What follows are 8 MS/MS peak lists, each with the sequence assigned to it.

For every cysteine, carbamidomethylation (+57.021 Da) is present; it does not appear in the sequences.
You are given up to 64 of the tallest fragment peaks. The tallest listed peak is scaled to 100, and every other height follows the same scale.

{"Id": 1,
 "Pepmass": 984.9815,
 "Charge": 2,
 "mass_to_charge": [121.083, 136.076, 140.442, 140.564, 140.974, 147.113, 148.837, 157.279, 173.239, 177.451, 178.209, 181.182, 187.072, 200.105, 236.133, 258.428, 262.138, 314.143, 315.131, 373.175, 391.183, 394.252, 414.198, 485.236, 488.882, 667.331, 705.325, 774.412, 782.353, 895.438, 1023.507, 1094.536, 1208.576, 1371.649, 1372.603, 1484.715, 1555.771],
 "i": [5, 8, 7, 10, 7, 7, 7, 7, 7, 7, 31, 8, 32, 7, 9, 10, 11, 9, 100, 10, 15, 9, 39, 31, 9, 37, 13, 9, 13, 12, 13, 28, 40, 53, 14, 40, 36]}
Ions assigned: y1 +K 147.11, y2 +D 262.14, y3 +E 391.18, y5 +YL 667.33, y6 +D 782.35, y7 +L 895.44, y8 +Q 1023.51, y9 +A 1094.54, y10 +N 1208.58, y11 +Y 1371.65, y12 +L 1484.72, y13 +A 1555.77, b2 +DA 187.07, b3 +Q 315.13, b4 +V 414.20, b5 +A 485.24, y3-H2O 373.18, int AQ 200.11, immonium Y 136.08
Peptide: DAQVALYNAQLDYLEDK
Posterior probability: 0.99
Modifications: none
Bond coverage: 14 of 16
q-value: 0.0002
Protein match: Lysosomal-trafficking regulator (LOC113497450, A0A7E5VWT8)
Position in protein: 2420-2436

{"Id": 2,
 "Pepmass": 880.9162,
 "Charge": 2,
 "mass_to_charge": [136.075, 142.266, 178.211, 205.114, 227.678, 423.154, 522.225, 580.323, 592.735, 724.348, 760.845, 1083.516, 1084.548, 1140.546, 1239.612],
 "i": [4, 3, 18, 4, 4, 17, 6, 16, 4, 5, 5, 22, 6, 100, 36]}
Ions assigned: y5 580.32, y9 1083.52, y10 +G 1140.55, y11 +V 1239.61, b4 423.15, b5 +V 522.23, immonium Y 136.08
Peptide: SGYDVVGPYNEPNPPR
Posterior probability: 0.90
Modifications: none
Bond coverage: 5 of 15
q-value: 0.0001
Protein match: Sodium/potassium-transporting ATPase subunit beta-1-interacting protein (LOC113496819, A0A7E5VUH1)
Position in protein: 312-327

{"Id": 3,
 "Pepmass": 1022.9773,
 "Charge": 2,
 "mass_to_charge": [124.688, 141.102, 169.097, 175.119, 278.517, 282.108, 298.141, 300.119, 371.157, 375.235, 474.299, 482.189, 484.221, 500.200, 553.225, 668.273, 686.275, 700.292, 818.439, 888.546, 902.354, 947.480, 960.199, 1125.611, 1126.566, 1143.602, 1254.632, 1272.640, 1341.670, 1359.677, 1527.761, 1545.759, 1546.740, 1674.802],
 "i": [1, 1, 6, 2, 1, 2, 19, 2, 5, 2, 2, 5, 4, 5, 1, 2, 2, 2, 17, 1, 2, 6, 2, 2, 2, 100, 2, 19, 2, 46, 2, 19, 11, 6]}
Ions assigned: y1 +R 175.12, y3 +SL 375.24, y4 +V 474.30, y8 818.44, y9 +E 947.48, y11 +PV 1143.60, y12 +E 1272.64, y13 +S 1359.68, y14 +W 1545.76, y15 +E 1674.80, b3 +DSP 300.12, b4 +A 371.16, b5 +E 500.20, b6 +W 686.28, b8 +SE 902.35, y11-NH3 1126.57, y12-H2O 1254.63, y13-H2O 1341.67, y14-H2O 1527.76, b3-H2O 282.11, b5-H2O 482.19, b6-H2O 668.27, int PA-CO 141.10, int PA 169.10, int PAE 298.14, int PAEW 484.22, int PAEWSE 700.29
Peptide: DSPAEWSEPVEGGTEVSLR
Posterior probability: 0.99
Modifications: none
Bond coverage: 11 of 18
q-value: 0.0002

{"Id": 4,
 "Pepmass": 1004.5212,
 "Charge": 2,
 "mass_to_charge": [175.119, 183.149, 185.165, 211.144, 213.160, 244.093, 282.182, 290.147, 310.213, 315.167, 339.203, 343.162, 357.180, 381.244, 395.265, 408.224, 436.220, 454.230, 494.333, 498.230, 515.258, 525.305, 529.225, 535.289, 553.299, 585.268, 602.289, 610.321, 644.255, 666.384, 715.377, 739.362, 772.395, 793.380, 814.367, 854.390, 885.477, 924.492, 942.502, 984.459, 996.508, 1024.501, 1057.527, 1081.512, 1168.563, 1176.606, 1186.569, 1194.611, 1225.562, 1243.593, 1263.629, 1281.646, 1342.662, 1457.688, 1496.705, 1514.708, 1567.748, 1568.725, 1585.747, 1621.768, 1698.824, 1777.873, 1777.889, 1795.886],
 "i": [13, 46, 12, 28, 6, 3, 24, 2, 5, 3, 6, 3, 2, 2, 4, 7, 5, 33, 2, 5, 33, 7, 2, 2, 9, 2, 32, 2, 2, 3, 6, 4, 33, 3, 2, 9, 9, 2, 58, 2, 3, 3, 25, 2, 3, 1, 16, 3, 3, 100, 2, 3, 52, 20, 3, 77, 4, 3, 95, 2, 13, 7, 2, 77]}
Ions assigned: y1 +R 175.12, y2 +D 290.15, y4 +PQ 515.26, y5 +S 602.29, y6 +L 715.38, y7 +G 772.40, y8 +L 885.48, y9 +G 942.50, y10 +D 1057.53, y11 +E 1186.57, y12 +G 1243.59, y13 +V 1342.66, y14 +D 1457.69, y15 +G 1514.71, y16 +A 1585.75, y16^2 793.38, y17 +I 1698.82, y18 +P 1795.89, b2 +LV 213.16, b3 +P 310.21, b5 +IA 494.33, b7 +GD 666.38, y4-NH3 498.23, y5-NH3 585.27, y9-H2O 924.49, y11-H2O 1168.56, y15-H2O 1496.71, y16-H2O 1567.75, y16-NH3 1568.73, y18-H2O 1777.87, a2 185.17, int PI-CO 183.15, int PI 211.14, int QD 244.09, int PIA 282.18, int PIAG 339.20, int AGDV 343.16, int IAGD 357.18, int PIAGD 454.23, int PIAGDV 553.30
Peptide: LVPIAGDVGEDGLGLSPQDR
Posterior probability: 0.99
Modifications: none
Bond coverage: 17 of 19
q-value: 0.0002
Protein match: Fatty acyl-CoA reductase (LOC113498612, A0A7E5W1K5)
Position in protein: 83-102

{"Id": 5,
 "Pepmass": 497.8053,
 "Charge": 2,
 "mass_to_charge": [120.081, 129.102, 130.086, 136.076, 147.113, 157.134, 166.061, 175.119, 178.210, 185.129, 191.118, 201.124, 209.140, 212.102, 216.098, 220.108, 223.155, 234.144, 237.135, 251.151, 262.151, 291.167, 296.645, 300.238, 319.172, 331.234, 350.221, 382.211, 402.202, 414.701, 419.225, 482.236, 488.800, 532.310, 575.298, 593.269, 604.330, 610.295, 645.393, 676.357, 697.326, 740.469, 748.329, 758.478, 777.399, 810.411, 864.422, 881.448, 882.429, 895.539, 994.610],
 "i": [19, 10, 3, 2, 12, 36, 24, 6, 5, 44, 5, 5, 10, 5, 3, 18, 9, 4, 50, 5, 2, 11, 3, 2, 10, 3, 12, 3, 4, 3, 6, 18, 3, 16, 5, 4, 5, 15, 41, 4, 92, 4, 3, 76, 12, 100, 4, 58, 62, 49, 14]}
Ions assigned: y1 +K 147.11, y2 +S 234.14, y3 +G 291.17, y4 +Q 419.23, y5 +L 532.31, y6 +L 645.39, y7 +I 758.48, y8 +H 895.54, b2 +VH 237.14, b3 +I 350.22, y1-H2O 129.10, y1-NH3 130.09, y4-NH3 402.20, y7-H2O 740.47, a2 209.14, p-H2O^2 488.80, p 994.61
Peptide: VHILLQGSK
Posterior probability: 0.99
Modifications: none
Bond coverage: 8 of 8
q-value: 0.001
Protein match: Uncharacterized protein LOC113503390 (LOC113503390, A0A7E5WL96)
Position in protein: 173-181

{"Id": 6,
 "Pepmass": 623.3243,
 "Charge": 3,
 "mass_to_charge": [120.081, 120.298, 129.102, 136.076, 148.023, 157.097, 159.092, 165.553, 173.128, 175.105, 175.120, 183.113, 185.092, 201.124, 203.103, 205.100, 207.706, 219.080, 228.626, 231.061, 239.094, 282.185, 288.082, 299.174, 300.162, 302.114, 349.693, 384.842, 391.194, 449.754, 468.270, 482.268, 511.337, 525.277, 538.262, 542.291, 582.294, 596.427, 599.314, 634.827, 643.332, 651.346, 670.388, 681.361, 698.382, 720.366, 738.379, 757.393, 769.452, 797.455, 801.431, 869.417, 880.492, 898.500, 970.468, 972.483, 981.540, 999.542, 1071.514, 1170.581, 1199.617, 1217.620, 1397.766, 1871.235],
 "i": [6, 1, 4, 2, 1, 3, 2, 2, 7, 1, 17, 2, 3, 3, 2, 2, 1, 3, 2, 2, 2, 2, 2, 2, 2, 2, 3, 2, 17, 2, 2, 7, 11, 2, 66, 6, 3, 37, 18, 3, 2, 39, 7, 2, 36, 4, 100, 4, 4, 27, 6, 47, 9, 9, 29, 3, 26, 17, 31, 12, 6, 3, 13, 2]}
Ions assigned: y1 +R 175.12, y3 +TD 391.19, y4 +F 538.26, y5 +L 651.35, y6 +S 738.38, y7 +M 869.42, y8 +T 970.47, y9 +T 1071.51, y10 +V 1170.58, b5 542.29, b6 +G 599.31, b6^2 300.16, b7 +V 698.38, b7^2 349.69, b8 +V 797.46, b9 +T 898.50, b9^2 449.75, b10 +T 999.54, b12 +MS 1217.62, y6-H2O 720.37, b6-NH3 582.29, b7-NH3 681.36, b9-H2O 880.49, b10-H2O 981.54, b12-H2O 1199.62, a7 670.39, a8 769.45, int GV-CO 129.10, int GV 157.10, int VT-CO 173.13, int VT-H2O 183.11, int TT-H2O 185.09, int VT 201.12, int TT 203.10, int MS 219.08, int LGQ 299.17, immonium F 120.08
Peptide: KDLGQGVVTTMSLFTDR
Posterior probability: 0.99
Modifications: none
Bond coverage: 11 of 16
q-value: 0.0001
Protein match: ATP-citrate synthase (LOC113505697, A0A7E5WTZ2)
Position in protein: 469-485

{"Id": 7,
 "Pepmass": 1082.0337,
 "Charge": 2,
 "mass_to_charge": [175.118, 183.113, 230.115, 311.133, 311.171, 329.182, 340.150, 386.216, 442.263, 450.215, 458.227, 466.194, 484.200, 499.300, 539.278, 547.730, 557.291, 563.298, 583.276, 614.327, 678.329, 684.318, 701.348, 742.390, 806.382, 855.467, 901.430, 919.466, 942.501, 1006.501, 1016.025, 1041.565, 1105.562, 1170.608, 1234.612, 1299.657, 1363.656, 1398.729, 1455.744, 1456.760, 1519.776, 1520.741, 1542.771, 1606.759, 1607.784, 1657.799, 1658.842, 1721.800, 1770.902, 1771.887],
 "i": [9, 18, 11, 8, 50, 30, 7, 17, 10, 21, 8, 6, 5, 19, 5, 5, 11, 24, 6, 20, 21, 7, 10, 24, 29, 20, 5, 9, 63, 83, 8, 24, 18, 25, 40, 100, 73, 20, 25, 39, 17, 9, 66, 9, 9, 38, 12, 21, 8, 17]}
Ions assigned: y1 +R 175.12, y3 +QM(ox) 450.22, y4 +I 563.30, y5 +D 678.33, y6 +Q 806.38, y7 +L 919.47, y8 +S 1006.50, y9 +V 1105.56, y10 +E 1234.61, y11 +E 1363.66, y14 +SGV 1606.76, y15 +D 1721.80, b3 +VTQ 329.18, b4 +L 442.26, b5 +D 557.29, b7 +SG 701.35, y3-CH4SO 386.22, y4-CH4SO 499.30, y5-CH4SO 614.33, y7-CH4SO 855.47, y8-CH4SO 942.50, y9-CH4SO 1041.57, y10-CH4SO 1170.61, y11-CH4SO 1299.66, y12-CH4SO 1398.73, y13-CH4SO 1455.74, y14-CH4SO 1542.77, y15-CH4SO 1657.80, b2-H2O 183.11, b3-H2O 311.17, b5-H2O 539.28, b7-NH3 684.32, int TQ 230.12, int TQLD 458.23
Peptide: VTQLDSGVEEVSLQDIQM(ox)R
Posterior probability: 0.99
Modifications: oxidation on M18
Bond coverage: 14 of 18
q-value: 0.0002

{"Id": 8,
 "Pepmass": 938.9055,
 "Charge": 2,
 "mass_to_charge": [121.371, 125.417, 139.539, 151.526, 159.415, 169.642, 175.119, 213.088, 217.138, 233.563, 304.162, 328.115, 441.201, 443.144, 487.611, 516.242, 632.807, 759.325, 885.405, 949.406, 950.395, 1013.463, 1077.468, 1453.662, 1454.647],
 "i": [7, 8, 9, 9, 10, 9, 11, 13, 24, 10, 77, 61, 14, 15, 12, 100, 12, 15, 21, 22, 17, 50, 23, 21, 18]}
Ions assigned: y1 +R 175.12, y2 +E 304.16, y4 +PD 516.24, y8 949.41, y9 +Q 1077.47, y13^2 759.33, y8-CH4SO 885.41, y9-CH4SO 1013.46, y13-CH4SO 1453.66, a2 217.14, int DP 213.09, int DPD 328.12, int LDPD 441.20, int DPDD 443.14
Peptide: MLDPDDLQNTAM(ox)PDER
Posterior probability: 0.90
Modifications: oxidation on M12
Bond coverage: 6 of 15
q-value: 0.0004

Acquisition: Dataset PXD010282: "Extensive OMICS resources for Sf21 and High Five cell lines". Species in the dataset: Spodoptera frugiperda and Trichoplusia ni. Digestion enzyme: trypsin. Note that fragments of known charge are reported as if singly charged.